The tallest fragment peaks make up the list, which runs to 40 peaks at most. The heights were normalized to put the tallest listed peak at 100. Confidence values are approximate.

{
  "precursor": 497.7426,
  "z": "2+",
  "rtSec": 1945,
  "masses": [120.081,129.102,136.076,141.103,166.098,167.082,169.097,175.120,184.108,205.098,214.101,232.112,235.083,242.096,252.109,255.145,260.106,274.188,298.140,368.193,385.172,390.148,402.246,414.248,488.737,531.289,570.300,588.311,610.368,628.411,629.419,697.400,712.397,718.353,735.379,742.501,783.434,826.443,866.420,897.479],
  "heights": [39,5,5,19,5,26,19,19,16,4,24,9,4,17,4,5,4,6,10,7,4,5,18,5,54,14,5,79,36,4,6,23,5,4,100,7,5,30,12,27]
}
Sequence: QMFGEQVR
ID confidence: 99%
Modifications: none
Calculated mass: 993.4702 Da
Error: +0.4 ppm
Explained intensity: 57%
Backbone bonds with an ion: 7 of 7
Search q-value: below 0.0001
Protein match: Phenylalanine--tRNA ligase alpha subunit (pheS, Q2RHN7)
Taxon: Moorella thermoacetica
Order not fixed by the main ion series: none
Fragment matches:
175.120,y1 +R
274.188,y2 +V
402.246,y3 +Q
531.289,y4 +E
588.311,y5 +G
735.379,y6 +F
368.193,y6^2
866.420,y7 +M
260.106,b2 +QM
570.300,y5-H2O
718.353,y6-NH3
242.096,b2-H2O
390.148,b3-NH3
232.112,a2
488.737,prec-H2O^2
205.098,FG internal
120.081,imm(F)

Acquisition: The sample was sourced from Moorella thermoacetica ATCC 39073. Sample conditions: strain: ATCC 39073. The proteins were cleaved with trypsin. MS/MS on Orbitrap Fusion Lumos, fragmentation by HCD.